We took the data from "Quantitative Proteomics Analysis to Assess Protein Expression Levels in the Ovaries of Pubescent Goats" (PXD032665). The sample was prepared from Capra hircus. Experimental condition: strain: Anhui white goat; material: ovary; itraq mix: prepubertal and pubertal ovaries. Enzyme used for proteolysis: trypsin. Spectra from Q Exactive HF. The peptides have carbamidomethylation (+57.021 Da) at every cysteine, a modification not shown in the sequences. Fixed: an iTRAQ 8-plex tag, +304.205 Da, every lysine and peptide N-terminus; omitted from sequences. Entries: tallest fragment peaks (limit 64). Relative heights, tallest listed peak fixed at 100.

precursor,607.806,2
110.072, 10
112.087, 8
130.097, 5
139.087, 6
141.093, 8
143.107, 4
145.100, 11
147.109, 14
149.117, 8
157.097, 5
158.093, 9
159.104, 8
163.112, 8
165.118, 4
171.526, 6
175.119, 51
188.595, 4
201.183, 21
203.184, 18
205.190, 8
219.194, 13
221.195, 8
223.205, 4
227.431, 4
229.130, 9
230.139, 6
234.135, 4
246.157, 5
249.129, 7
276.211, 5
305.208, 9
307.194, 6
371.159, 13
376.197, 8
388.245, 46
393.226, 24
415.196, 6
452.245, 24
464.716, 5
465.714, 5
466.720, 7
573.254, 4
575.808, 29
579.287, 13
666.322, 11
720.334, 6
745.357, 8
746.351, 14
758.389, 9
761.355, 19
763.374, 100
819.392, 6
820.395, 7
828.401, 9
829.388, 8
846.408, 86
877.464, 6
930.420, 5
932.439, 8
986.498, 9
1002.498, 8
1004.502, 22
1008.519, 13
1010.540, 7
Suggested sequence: M[+15.9949]PSGEFAR
Match probability: 0.99
Also possible: n/a
Chemical formula: C45[13C]7H83N14[15N]O16S | Matched intensity: 39% | Bonds covered: 6 of 7 | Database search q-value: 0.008 | From protein: DNA sliding clamp PCNA (PCNA, A0A8C2NPC1) | Residues: 186-193 | Order taken from the database: G4-E5
Assigned peaks:
110.072, 10 [unassigned]
112.087, 8 [Imm-R-NH3]
130.097, 5 [unassigned]
139.087, 6 [unassigned]
141.093, 8 [unassigned]
143.107, 4 [unassigned]
145.100, 11 [unassigned]
147.109, 14 [unassigned]
149.117, 8 [unassigned]
157.097, 5 [unassigned]
158.093, 9 [y1-NH3]
159.104, 8 [unassigned]
163.112, 8 [unassigned]
165.118, 4 [unassigned]
171.526, 6 [unassigned]
175.119, 51 [y1]
188.595, 4 [unassigned]
201.183, 21 [unassigned]
203.184, 18 [unassigned]
205.190, 8 [unassigned]
219.194, 13 [unassigned]
221.195, 8 [unassigned]
223.205, 4 [unassigned]
227.431, 4 [unassigned]
229.130, 9 [y2-NH3]
230.139, 6 [unassigned]
234.135, 4 [unassigned]
246.157, 5 [y2]
249.129, 7 [unassigned]
276.211, 5 [unassigned]
305.208, 9 [unassigned]
307.194, 6 [unassigned]
371.159, 13 [internal PSGE]
376.197, 8 [y3-NH3]
388.245, 46 [unassigned]
393.226, 24 [y3]
415.196, 6 [unassigned]
452.245, 24 [b1]
464.716, 5 [unassigned]
465.714, 5 [unassigned]
466.720, 7 [unassigned]
573.254, 4 [unassigned]
575.808, 29 [parent-CH4SO++]
579.287, 13 [y5]
666.322, 11 [y6]
720.334, 6 [unassigned]
745.357, 8 [y7-H2O]
746.351, 14 [y7-NH3]
758.389, 9 [unassigned]
761.355, 19 [unassigned]
763.374, 100 [y7]
819.392, 6 [unassigned]
820.395, 7 [unassigned]
828.401, 9 [unassigned]
829.388, 8 [unassigned]
846.408, 86 [unassigned]
877.464, 6 [unassigned]
930.420, 5 [unassigned]
932.439, 8 [unassigned]
986.498, 9 [unassigned]
1002.498, 8 [unassigned]
1004.502, 22 [unassigned]
1008.519, 13 [unassigned]
1010.540, 7 [unassigned]